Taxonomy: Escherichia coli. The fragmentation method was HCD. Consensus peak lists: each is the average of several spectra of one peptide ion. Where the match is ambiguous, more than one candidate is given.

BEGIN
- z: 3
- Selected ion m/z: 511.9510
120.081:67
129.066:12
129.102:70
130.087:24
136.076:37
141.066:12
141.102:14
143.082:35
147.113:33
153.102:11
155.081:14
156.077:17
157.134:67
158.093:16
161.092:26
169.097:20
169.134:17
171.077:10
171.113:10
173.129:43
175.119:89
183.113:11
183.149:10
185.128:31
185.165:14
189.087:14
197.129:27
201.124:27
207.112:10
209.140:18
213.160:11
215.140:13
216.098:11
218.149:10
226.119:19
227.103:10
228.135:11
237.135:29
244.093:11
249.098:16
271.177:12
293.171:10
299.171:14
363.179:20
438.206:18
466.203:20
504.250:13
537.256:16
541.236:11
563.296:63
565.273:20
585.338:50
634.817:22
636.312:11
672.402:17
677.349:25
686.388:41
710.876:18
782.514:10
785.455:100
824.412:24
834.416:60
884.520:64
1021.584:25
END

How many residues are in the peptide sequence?
Its length is 14 residues.

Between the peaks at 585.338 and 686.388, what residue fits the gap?
The distance between the peaks is 101.050, which fits the residue mass of threonine (T), 101.048.

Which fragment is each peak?
y1 175.119
y5 585.338
y5^2 293.171
y6 686.388
y7 785.455
y8 884.520
y9 1021.584
y13^2 710.876
b2 185.128
y1-NH3 158.093
a2 157.134
int AEQH 466.203

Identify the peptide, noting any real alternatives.
LAAEQHVVTPALER, probability 0.99